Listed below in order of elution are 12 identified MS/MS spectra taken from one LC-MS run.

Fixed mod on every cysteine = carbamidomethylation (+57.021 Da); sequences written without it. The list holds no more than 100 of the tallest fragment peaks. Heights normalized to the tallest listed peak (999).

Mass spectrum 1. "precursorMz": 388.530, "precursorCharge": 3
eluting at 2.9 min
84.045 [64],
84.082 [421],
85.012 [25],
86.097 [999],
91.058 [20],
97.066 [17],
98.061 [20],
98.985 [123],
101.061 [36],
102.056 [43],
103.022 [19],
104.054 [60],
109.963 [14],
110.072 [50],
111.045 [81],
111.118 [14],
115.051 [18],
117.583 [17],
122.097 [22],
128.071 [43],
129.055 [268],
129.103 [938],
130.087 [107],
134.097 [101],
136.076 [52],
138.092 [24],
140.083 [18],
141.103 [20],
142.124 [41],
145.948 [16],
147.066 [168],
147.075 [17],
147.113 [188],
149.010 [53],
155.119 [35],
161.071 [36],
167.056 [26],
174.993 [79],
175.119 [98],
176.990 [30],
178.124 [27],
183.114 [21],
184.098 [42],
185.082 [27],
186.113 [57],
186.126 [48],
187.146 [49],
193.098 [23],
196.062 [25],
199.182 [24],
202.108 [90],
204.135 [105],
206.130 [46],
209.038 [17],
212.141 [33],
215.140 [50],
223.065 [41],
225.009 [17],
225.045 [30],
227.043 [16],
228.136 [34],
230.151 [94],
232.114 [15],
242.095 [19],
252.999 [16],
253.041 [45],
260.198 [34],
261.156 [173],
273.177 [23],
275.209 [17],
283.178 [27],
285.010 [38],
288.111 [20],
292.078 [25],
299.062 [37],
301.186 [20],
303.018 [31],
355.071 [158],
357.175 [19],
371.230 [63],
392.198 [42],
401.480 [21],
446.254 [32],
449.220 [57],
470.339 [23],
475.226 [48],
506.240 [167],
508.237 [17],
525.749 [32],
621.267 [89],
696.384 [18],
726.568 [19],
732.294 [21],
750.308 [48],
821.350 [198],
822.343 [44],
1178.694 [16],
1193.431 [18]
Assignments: immonium E-H2O 84.05 | immonium K-NH3 84.08 | immonium L/I 86.10 | immonium E 102.06 | immonium M 104.05 | y1-H2O 129.10 | y1-NH3 130.09 | y1 147.11 | y2-H2O 186.13 | a2 187.15 | y2 204.14 | b2 215.14 | y3 261.16 | internal TKA-H2O 283.18 | internal TKA 301.19 | y4 392.20 | y5 449.22 | y10++ 475.23 | y6 506.24 | y11++ 525.75 | y7 621.27 | y8-H2O 732.29 | y8 750.31 | y9 821.35
Ranking:
  ITKAEDGGMGGK (0.99)
Modifications: none | Order not shown by the fragments: none

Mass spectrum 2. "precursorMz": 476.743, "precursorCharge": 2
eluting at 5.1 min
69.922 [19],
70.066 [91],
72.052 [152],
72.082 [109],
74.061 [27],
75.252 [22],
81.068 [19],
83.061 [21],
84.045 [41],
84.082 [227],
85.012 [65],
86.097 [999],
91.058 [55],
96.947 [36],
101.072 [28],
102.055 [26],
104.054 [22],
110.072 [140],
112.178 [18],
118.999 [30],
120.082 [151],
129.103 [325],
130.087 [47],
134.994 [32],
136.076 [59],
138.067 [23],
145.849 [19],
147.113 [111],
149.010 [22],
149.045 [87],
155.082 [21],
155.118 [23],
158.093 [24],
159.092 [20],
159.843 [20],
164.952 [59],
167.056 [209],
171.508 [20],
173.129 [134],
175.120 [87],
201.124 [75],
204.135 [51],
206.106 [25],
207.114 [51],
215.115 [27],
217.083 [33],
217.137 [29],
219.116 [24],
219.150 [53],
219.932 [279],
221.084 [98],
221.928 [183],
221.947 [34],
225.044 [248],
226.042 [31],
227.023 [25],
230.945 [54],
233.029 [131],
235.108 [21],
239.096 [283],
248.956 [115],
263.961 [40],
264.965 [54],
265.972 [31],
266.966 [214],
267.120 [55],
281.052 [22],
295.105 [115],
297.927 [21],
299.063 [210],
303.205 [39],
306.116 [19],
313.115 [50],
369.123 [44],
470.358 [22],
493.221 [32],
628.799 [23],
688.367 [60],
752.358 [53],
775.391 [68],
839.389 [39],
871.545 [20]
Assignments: immonium V 72.08 | immonium T 74.06 | immonium K-NH3 84.08 | immonium L/I 86.10 | immonium M 104.05 | y1-H2O 129.10 | y1-NH3 130.09 | y1 147.11 | a2 173.13 | b2 201.12 | y2 204.14 | y3 303.21 | y8-CH4SO 688.37 | y8 752.36 | y9-CH4SO 775.39 | y9 839.39
Ranking:
  ISGGTSM[Oxidation]VGK (0.98)
Modifications: oxidation on M7 | Order not shown by the fragments: G3-M7

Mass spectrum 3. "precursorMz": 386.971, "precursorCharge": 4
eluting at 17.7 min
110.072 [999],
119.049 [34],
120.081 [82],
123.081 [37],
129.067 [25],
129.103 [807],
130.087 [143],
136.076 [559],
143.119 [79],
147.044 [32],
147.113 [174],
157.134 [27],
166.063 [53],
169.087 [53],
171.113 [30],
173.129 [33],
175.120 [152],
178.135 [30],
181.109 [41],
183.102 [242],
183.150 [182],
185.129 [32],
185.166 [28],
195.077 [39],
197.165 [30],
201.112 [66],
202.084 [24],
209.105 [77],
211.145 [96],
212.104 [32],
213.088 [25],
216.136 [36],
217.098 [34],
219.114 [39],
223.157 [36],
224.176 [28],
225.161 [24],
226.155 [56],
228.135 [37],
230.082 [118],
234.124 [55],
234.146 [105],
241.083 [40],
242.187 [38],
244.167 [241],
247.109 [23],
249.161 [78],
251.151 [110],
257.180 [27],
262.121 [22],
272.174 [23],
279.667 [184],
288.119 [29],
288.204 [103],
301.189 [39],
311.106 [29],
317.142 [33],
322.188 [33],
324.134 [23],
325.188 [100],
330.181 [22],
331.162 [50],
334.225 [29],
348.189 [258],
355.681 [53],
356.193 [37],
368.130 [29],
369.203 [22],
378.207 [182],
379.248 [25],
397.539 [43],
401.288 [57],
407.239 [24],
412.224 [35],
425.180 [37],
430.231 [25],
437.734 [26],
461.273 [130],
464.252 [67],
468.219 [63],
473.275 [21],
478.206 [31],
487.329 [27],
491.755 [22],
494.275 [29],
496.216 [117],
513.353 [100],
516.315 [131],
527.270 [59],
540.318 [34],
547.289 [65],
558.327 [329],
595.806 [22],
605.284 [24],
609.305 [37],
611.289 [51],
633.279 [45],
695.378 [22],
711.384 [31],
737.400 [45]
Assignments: immonium H 110.07 | y1-H2O 129.10 | y1-NH3 130.09 | y1 147.11 | y2-H2O 216.14 | b2-H2O 224.18 | b2-NH3 225.16 | y2 234.15 | b2 242.19 | y5++ 279.67 | internal ADT 288.12 | internal LHA 322.19 | internal HAD 324.13 | internal PIN 325.19 | y3-H2O 330.18 | y3-NH3 331.16 | y3 348.19 | internal KLH 379.25 | y11+++ 397.54 | internal PINS 412.22 | internal HADT 425.18 | y4 461.27 | y9++ 491.76 | b9++ 494.28 | y10++ 527.27 | y5-H2O 540.32 | y5 558.33 | y11++ 595.81
Ranking:
  LKLHADTAHPINSK (0.99)
Modifications: none | Order not shown by the fragments: L1-K2, D6-H9

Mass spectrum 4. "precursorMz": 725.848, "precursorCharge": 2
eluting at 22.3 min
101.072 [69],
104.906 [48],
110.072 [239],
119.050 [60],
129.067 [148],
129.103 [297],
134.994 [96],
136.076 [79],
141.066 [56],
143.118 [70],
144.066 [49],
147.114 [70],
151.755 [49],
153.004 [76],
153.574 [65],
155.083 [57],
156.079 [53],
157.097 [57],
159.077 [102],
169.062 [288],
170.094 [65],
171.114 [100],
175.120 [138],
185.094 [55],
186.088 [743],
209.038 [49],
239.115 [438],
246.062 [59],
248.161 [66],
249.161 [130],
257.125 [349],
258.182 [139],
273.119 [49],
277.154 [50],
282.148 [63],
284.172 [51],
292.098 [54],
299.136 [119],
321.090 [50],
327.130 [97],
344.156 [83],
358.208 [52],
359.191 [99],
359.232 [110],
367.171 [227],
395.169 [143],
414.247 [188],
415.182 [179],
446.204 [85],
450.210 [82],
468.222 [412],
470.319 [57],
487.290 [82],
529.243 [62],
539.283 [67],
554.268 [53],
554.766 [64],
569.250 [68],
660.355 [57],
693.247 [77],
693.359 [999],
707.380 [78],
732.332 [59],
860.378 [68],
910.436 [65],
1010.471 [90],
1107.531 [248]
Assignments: immonium Q 101.07 | y1-H2O 129.10 | immonium Y 136.08 | internal AS-H2O 141.07 | y1 147.11 | internal PG 155.08 | internal SP-CO 157.10 | internal AS 159.08 | b2-NH3 169.06 | internal SP 185.09 | b2 186.09 | b3-H2O 239.12 | y2 248.16 | b3 257.13 | b4-NH3 327.13 | b4 344.16 | y3-H2O 358.21 | y3-NH3 359.19 | internal PTTD 415.18 | internal PGYQ 446.20 | y4 539.28 | y10++ 554.27 | y10++ M+1 554.77 | y6 693.36 | y9 1010.47 | y10 1107.53
Ranking:
  GQASPTTDPGYQTK (0.99)
Modifications: none | Order not shown by the fragments: G1-Q2, T6-D8, P9-G10, Y11-Q12

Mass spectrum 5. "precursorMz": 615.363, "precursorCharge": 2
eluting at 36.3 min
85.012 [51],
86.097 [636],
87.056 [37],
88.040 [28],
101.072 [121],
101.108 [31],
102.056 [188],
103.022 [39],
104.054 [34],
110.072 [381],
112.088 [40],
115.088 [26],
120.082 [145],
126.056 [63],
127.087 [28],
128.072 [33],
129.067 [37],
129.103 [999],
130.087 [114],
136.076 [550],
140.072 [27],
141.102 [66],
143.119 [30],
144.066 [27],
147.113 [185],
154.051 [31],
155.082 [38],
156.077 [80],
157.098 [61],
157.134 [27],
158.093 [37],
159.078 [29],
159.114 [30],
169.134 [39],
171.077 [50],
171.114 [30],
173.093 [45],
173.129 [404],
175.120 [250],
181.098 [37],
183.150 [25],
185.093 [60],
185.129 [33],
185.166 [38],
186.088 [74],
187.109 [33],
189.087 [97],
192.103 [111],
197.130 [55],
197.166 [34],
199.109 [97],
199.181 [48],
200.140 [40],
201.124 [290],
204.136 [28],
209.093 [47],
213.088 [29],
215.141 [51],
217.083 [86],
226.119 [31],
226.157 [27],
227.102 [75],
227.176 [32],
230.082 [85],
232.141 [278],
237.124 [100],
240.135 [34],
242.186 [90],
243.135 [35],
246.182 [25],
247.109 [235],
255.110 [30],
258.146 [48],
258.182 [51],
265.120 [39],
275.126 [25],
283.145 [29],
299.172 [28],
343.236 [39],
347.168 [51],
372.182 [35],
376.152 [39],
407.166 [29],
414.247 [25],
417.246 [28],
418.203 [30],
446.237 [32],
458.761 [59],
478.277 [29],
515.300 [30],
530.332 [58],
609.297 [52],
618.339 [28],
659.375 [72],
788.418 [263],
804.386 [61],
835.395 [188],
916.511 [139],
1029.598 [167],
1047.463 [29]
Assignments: immonium L/I 86.10 | immonium K 101.11 | immonium E 102.06 | immonium R-NH3 112.09 | y1-NH3 158.09 | a2 173.13 | y1 175.12 | b2 201.12 | y3 417.25 | y7++ 458.76 | y8++ 515.30 | y4 530.33 | y5 659.38 | y6 788.42 | y7 916.51 | y8 1029.60
Ranking:
  TVLKEEIIER (0.99)
Modifications: none | Order not shown by the fragments: T1-V2, I8-E9
Likely also present: YTEPEYVDGR/2 at m/z 614.78, with y2 232.14 | b2 265.12 | y3 347.17 | y4 446.24 | y5 609.30 | y7 835.40

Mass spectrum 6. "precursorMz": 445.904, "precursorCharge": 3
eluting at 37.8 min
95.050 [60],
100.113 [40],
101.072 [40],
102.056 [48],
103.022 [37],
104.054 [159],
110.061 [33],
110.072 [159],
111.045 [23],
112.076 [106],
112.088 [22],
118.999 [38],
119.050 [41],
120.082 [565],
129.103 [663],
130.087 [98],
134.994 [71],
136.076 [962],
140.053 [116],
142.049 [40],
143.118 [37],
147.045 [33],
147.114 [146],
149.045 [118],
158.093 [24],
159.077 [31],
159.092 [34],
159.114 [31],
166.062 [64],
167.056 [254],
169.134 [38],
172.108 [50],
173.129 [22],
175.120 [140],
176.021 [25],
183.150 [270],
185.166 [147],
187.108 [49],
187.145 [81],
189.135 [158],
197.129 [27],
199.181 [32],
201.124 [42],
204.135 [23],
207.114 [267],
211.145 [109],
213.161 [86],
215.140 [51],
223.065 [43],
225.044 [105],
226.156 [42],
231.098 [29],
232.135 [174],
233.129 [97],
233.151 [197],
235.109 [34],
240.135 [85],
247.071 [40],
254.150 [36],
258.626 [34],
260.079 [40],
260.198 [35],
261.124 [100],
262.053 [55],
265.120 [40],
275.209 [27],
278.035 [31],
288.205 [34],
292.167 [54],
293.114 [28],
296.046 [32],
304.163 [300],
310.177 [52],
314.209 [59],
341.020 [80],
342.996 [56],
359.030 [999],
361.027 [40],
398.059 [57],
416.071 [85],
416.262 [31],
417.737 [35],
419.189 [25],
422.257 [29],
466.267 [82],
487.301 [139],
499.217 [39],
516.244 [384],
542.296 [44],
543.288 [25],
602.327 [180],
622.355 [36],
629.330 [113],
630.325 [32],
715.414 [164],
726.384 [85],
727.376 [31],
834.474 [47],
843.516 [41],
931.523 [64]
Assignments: immonium Q 101.07 | immonium E 102.06 | immonium R-NH3 112.09 | immonium Y 136.08 | y1-NH3 158.09 | y1 175.12 | a2 207.11 | b2 235.11 | y2 288.21 | y3 416.26 | y7++ 422.26 | y4 487.30 | b9-NH3++ 516.24 | y9-H2O++ 542.30 | y5 602.33 | y6 715.41 | y7 843.52
Ranking:
  AYEEKLDAQLR (0.99)
Modifications: none | Order not shown by the fragments: A1-Y2

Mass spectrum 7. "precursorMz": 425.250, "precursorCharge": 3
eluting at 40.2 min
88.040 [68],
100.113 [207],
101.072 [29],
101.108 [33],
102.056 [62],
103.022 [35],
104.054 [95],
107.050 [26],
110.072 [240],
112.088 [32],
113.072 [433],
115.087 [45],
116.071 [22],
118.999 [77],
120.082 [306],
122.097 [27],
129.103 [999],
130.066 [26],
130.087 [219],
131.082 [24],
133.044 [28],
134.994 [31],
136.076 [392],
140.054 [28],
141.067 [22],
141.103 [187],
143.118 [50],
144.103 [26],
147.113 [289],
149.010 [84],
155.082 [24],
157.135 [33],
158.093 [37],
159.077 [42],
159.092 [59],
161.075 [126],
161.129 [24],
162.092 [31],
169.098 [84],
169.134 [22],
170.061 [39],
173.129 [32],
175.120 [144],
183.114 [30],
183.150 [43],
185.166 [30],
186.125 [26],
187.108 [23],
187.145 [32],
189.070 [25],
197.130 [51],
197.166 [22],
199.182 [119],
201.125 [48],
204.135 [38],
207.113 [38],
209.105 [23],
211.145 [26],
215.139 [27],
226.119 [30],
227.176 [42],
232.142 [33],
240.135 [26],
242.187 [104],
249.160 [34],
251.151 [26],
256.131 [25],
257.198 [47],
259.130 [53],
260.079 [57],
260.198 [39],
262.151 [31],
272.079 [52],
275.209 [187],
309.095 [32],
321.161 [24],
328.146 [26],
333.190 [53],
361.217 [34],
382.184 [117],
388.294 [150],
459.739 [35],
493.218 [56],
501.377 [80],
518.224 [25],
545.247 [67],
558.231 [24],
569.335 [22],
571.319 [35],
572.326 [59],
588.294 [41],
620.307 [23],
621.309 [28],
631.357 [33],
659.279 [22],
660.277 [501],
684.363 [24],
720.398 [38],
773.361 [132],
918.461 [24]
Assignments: immonium D 88.04 | immonium Q 101.07 | immonium K 101.11 | immonium R-NH3 112.09 | y1-H2O 129.10 | y1-NH3 130.09 | immonium Y 136.08 | y1 147.11 | y2-H2O 257.20 | y2 275.21 | b3 382.18 | y3 388.29 | y4 501.38 | b4 545.25 | b5 660.28 | b6 773.36
Ranking:
  [Gln->pyro-Glu]-QNRYDLIIKK (0.99)
Modifications: cyclisation to pyroglutamate on the N-terminus | Order not shown by the fragments: Q1-R3

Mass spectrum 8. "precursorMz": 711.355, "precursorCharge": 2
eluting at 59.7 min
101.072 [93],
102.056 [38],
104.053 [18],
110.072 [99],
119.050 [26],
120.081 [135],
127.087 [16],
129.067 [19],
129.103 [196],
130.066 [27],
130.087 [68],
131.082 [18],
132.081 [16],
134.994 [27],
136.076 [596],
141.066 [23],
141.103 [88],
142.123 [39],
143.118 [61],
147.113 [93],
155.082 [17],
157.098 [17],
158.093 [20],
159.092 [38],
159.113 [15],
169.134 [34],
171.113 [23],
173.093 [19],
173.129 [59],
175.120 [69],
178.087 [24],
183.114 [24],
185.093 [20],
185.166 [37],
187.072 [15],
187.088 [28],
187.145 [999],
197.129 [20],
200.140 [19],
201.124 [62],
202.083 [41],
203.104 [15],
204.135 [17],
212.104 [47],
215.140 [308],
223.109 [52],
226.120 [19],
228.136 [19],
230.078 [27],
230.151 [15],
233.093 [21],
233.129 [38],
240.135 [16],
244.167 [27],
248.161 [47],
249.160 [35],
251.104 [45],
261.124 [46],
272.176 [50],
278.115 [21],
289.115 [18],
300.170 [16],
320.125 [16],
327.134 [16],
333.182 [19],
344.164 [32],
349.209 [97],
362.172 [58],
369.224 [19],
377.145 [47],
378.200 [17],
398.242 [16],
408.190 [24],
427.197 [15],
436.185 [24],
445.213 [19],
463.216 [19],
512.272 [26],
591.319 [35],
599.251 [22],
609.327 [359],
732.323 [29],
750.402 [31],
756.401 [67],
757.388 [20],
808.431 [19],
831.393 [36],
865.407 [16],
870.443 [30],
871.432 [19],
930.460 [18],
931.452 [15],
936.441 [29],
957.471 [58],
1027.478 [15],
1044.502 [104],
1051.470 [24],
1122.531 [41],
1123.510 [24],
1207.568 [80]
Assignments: immonium F 120.08 | y1-H2O 129.10 | y1-NH3 130.09 | immonium Y 136.08 | y1 147.11 | internal TT-H2O 185.09 | a2 187.15 | b2-H2O 197.13 | internal SN 202.08 | internal TT 203.10 | b2 215.14 | internal YS-CO 223.11 | y2-H2O 230.15 | internal YS-H2O 233.09 | internal PY-CO 233.13 | y2 248.16 | internal YS 251.10 | internal PY 261.12 | internal SSN 289.12 | internal PYT-H2O 344.16 | y3 349.21 | internal PYT 362.17 | b3 378.20 | internal SSNF 436.19 | y4 512.27 | y5-H2O 591.32 | y5 609.33 | y6 756.40 | y7 870.44 | y8 957.47 | y9-NH3 1027.48 | y9 1044.50 | y10 1207.57
Ranking:
  TLYSSNFPYTTK (0.99)
Modifications: none | Order not shown by the fragments: T1-L2

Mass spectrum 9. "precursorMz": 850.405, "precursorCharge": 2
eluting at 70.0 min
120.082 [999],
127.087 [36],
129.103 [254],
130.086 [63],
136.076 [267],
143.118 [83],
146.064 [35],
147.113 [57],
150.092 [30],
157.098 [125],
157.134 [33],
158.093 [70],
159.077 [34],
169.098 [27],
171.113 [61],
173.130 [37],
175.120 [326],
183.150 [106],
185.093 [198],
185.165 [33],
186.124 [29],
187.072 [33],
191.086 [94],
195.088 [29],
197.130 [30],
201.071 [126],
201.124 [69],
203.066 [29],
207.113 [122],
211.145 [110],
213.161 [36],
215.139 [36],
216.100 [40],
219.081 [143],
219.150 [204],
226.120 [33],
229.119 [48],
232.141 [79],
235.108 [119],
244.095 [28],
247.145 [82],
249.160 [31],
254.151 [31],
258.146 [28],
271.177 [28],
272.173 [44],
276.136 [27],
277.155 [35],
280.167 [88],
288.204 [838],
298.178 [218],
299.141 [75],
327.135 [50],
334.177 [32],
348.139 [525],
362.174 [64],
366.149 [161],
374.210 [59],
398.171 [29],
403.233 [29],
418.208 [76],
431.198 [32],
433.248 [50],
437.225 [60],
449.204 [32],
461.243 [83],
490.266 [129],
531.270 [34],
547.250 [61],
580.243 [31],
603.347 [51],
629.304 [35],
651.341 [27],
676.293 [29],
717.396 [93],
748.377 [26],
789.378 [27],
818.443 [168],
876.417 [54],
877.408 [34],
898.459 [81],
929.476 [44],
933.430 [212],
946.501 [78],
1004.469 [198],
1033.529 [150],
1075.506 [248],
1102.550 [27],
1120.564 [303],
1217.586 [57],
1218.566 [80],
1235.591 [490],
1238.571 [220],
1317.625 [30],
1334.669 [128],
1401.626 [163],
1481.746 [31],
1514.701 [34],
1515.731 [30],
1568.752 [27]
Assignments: immonium F 120.08 | y1-NH3 158.09 | internal IS-CO 173.13 | y1 175.12 | a2 191.09 | b2-H2O 201.07 | internal IS 201.12 | internal DS 203.07 | internal SF-CO 207.11 | internal SQ 216.10 | b2 219.08 | internal FV-CO 219.15 | internal DI 229.12 | internal SF 235.11 | internal FV 247.15 | y2-NH3 271.18 | y2 288.20 | internal SFV 334.18 | b3-H2O 348.14 | internal FVD 362.17 | b3 366.15 | y3 403.23 | internal SFVD 449.20 | y4 490.27 | b5 580.24 | y5 603.35 | y6 717.40 | y7 818.44 | y8-NH3 929.48 | y8 946.50 | y9 1033.53 | y10-H2O 1102.55 | y10 1120.56 | y11-H2O 1217.59 | y11-NH3 1218.57 | y11 1235.59 | y12-NH3 1317.63 | y12 1334.67 | y13 1481.75 | y14 1568.75
Ranking:
  MSFVDSSQTNISDIR (0.99)
Modifications: none | Order not shown by the fragments: none
Likely also present: SPIYYAAGSIEEGEGR/2 at m/z 849.90, with b2 185.09 | y2 232.14 | b3 298.18 | y4 418.21 | b4 461.24 | y5 547.25 | y6 676.29 | y7 789.38 | y9 933.43 | y10 1004.47 | y11 1075.51 | y12 1238.57 | y13 1401.63

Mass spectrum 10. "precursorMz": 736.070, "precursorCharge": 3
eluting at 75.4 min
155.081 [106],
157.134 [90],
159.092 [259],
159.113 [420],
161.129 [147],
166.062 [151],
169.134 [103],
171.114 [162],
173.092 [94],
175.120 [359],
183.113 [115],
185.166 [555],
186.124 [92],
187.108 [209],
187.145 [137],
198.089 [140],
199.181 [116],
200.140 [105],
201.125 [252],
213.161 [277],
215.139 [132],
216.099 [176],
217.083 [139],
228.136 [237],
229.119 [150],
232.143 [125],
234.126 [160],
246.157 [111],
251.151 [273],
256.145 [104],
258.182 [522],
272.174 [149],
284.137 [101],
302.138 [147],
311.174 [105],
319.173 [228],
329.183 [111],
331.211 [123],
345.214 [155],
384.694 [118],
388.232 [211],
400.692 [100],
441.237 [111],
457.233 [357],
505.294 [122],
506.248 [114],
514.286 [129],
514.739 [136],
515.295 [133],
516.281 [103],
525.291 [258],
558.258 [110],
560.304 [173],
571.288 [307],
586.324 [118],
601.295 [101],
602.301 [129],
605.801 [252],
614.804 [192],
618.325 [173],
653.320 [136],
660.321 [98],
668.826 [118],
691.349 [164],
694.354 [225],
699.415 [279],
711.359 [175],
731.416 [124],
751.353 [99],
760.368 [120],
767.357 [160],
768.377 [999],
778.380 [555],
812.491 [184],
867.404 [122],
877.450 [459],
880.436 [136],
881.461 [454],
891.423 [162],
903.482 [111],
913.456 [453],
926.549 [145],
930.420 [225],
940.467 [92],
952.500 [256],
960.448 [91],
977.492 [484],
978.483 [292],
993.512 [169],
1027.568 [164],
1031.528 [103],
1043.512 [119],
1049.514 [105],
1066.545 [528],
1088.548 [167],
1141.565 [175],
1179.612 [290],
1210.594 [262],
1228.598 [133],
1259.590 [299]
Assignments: y1 175.12 | internal GVA 228.14 | y2 232.14 | internal INT-H2O 311.17 | internal INT 329.18 | y3 331.21 | y8++ 384.69 | y4 388.23 | y9++ 441.24 | b10-H2O++ 505.29 | b5 515.30 | y5 525.29 | b6 586.32 | b7 699.42 | y7 711.36 | y8-NH3 751.35 | y8 768.38 | b8 812.49 | y9 881.46 | b9 926.55 | y10 952.50 | b10 1027.57 | y11-NH3 1049.51 | y11 1066.55 | y12 1179.61
Ranking:
  KTEGVALINTLNALGGEHGVGR (0.99)
Modifications: none | Order not shown by the fragments: K1-V5, G16-E17

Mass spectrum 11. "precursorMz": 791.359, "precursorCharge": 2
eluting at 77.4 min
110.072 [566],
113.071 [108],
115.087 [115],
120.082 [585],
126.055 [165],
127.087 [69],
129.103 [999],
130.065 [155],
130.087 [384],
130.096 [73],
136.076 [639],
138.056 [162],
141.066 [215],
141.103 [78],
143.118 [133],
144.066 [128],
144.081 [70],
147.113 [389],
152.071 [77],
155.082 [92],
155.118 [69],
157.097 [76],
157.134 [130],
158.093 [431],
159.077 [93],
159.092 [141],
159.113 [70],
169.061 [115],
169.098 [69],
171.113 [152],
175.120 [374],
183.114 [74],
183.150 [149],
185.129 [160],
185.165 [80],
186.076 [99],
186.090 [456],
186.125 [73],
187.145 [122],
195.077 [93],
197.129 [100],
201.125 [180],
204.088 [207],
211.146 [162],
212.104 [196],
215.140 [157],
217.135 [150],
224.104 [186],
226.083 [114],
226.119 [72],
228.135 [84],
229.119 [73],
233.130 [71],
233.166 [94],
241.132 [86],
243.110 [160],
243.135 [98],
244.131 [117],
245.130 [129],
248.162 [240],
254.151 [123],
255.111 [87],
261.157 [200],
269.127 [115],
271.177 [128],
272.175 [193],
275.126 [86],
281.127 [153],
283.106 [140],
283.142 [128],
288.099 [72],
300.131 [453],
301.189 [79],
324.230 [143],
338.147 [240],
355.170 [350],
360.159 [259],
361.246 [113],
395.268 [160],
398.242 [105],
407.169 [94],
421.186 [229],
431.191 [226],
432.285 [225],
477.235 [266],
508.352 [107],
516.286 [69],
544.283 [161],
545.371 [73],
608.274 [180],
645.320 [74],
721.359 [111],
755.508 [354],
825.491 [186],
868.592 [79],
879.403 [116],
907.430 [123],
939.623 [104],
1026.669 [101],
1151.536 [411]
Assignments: immonium F 120.08 | y1-H2O 129.10 | y1-NH3 130.09 | y1 147.11 | a2 158.09 | b2-NH3 169.06 | b2 186.09 | b3-NH3 226.08 | b3 243.11 | y2-NH3 244.13 | y2 261.16 | b4-NH3 283.11 | b4 300.13 | internal PFD 360.16 | y4 477.24 | internal PFDAL 544.28 | y5 608.27 | y6 721.36 | y8 907.43 | y10 1151.54
Ranking:
  NAGGMPFDALMSENK (0.99)
Modifications: none | Order not shown by the fragments: N1-A2, P6-F7, D8-A9, S12-E13

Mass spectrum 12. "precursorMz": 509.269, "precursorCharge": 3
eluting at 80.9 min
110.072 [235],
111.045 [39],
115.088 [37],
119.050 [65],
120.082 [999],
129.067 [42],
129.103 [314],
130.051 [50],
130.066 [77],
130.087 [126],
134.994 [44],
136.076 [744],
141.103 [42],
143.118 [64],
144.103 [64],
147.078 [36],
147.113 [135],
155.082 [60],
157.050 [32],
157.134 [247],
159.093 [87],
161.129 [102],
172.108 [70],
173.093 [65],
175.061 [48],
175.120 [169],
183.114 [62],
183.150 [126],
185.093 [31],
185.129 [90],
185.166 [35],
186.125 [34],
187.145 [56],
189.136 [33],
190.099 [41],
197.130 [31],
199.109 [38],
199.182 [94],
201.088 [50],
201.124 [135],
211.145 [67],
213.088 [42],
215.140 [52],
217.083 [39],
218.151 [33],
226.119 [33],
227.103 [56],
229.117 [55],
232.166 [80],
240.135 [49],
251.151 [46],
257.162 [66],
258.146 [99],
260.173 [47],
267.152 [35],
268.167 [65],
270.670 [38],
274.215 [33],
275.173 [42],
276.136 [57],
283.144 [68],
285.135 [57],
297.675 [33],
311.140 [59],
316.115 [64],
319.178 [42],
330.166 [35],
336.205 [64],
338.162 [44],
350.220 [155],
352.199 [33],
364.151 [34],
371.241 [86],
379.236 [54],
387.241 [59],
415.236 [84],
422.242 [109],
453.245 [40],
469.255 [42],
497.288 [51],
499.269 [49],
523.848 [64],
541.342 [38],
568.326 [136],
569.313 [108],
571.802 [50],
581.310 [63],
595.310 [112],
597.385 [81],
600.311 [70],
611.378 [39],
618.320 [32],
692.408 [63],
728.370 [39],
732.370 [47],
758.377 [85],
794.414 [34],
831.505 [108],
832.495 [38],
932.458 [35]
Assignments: immonium H 110.07 | immonium F 120.08 | y1-H2O 129.10 | y1-NH3 130.09 | immonium Y 136.08 | y1 147.11 | a2 185.17 | y2-H2O 257.16 | y2-NH3 258.15 | y2 275.17 | b3 350.22 | y3 422.24 | internal LHFA 469.26 | b4 497.29 | b5 568.33 | y4 569.31 | y5 732.37 | b7 794.41
Ranking:
  VLHFAPEYFFQK (0.99)
Modifications: none | Order not shown by the fragments: V1-H3, P6-E7

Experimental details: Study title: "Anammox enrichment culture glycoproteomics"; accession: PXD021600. The study covers Candidatus Kuenenia stuttgartensis and Candidatus Brocadia sapporoensis. The study characterises the surface-layer protein glycosylation of anammox bacteria, mainly Ca. Kuenenia stuttgartiensis, using a new untargeted glycoproteomics approach that bins glycan masses from high-resolution shotgun proteomics data. Enrichment culture biomass and a gel-isolated putative surface-layer protein of Ca. Brocadia sapporoensis were analysed. The sample: material: enrichment culture biomass. Protease for the digest: trypsin. Fragment spectra were generated by HCD and measured on Q Exactive.